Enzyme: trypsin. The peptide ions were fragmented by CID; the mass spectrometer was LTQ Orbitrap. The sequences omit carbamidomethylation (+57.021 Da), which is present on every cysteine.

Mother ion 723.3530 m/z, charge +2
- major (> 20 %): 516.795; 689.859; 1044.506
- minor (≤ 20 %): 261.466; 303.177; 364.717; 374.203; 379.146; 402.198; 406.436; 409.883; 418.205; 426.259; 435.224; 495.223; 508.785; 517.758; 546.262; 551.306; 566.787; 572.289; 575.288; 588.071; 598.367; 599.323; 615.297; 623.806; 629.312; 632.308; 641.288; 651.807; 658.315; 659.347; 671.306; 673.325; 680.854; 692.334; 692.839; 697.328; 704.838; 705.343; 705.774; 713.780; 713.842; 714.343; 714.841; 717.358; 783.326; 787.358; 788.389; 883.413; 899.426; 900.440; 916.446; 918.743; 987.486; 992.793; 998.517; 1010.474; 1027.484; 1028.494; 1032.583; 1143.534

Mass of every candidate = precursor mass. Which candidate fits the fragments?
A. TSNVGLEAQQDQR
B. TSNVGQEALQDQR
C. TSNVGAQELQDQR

C, i.e. TSNVGAQELQDQR.

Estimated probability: 99%
Peaks accounted for: y2 303.177, a4 374.203, b4 402.198, y3 418.205, y4 546.262, y10 2+ 572.289, y11 2+ 629.312, b7-NH3 641.288, b7 658.315, y5 659.347, p-H2O 2+ 714.343, p-NH3 2+ 714.841, b8 787.358, y6 788.389, b9-NH3 883.413, y7-NH3 899.426, b9 900.440, y7 916.446, y8 987.486, y9-NH3 1027.484, b10 1028.494, y9 1044.506, b11 1143.534